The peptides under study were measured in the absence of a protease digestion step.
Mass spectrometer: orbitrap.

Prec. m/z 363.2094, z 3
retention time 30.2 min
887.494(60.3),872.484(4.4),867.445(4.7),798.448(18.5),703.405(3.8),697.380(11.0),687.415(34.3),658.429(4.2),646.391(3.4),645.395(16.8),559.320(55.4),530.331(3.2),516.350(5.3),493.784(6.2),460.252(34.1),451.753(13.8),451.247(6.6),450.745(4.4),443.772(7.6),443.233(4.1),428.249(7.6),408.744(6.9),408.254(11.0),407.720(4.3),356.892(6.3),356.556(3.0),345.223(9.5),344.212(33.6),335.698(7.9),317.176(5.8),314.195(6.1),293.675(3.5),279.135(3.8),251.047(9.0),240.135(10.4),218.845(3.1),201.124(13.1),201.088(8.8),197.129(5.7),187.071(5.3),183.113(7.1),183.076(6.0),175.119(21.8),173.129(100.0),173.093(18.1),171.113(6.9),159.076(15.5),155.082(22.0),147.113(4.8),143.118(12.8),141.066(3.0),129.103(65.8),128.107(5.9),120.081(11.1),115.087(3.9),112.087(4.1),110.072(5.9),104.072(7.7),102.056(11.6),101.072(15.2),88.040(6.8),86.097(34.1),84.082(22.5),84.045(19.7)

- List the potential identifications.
  TVAEKVDAVR, 99%

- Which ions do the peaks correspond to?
  175.119: y_1; 345.223: y_3; 460.252: y_4; 559.320: y_5; 687.415: y_6; 344.212: y_6 2+; 887.494: y_8; 493.784: y_9 2+; 201.124: b_2; 407.720: b_8 2+; 335.698: y_6-NH3 2+; 798.448: y_7-H2O; 183.113: b_2-H2O; 173.129: a_2; 143.118: internal-VA-CO; 159.076: internal-DA-CO; 171.113: internal-VA; 173.093: internal-AE-CO; 183.076: internal-AE-H2O; 187.071: internal-DA; 201.088: internal-AE; 428.249: internal-VAEK; 84.045: Imm-E-H2O; 84.082: Imm-K-NH3; 88.040: Imm-D; 102.056: Imm-E; 112.087: Imm-R-NH3

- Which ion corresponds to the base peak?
  The m/z 173.129 peak is a_2, meaning the first 2 residues (TV), charge 1+, minus CO.

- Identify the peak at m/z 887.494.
  It is y_8 at m/z 887.494: the last 8 residues (AEKVDAVR), charge 1+.

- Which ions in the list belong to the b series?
  b2 and b8.